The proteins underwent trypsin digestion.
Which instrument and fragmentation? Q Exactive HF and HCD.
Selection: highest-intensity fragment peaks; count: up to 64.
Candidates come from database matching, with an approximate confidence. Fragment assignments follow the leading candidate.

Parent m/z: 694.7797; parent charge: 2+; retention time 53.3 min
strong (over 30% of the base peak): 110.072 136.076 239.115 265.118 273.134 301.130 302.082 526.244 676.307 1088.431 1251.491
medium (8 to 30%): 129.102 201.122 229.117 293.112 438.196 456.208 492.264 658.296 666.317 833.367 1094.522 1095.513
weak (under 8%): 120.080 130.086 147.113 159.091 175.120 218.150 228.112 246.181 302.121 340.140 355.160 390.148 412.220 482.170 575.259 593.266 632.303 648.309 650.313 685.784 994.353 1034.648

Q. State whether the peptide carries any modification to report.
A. Yes, modified as follows: carbamidomethylation on C4.

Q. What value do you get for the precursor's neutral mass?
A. Computed: 1387.545 Da. Method: (m/z − 1.00728) × 2.

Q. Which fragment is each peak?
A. [(175.120, "y1"), (526.244, "y4"), (1088.431, "y9"), (1251.491, "y10"), (301.130, "b2"), (994.353, "b8"), (340.140, "b3-18"), (273.134, "a2"), (685.784, "p-18(2+)"), (110.072, "immonium H"), (136.076, "immonium Y")]

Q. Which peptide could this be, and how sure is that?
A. HYGC[Carbamidomethyl]MVDMYGR (confident)

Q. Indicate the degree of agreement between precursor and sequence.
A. The theoretical m/z is 694.7809, which gives an error of -1.7 ppm.